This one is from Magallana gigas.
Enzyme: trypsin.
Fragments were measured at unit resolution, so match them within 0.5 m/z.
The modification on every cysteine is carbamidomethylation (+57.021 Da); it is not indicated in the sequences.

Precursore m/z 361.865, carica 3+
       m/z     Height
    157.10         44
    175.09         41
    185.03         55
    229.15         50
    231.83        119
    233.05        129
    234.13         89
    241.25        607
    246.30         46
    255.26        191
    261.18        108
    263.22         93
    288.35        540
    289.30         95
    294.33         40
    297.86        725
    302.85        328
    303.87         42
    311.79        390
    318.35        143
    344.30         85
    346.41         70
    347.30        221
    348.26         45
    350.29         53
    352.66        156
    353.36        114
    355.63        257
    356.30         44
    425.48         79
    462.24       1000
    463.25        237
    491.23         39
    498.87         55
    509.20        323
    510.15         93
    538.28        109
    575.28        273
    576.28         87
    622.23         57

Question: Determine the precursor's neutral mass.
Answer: 1082.573 Da. Working: subtract the proton mass 1.00728 from the m/z, then multiply by 3.

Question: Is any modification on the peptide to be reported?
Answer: No, none to report.

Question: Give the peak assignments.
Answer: 462.24 (y(4)); 288.35 (y(5) 2+); 311.79 (b(6) 2+); 302.85 (b(6)-H2O 2+); 509.20 (b(5)); 575.28 (y(5)); 463.25 (y(4) isotope); 347.30 (y(3)); 255.26 (b(5) 2+); 231.83 (y(4) 2+); 510.15 (b(5) isotope); 234.13 (y(2)); 576.28 (y(5) isotope); 622.23 (b(6)); 498.87 (y(9) 2+); 185.03 (b(2)-NH3); 491.23 (b(5)-H2O)

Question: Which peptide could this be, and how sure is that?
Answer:
1. SNHGILDLSK | 0.99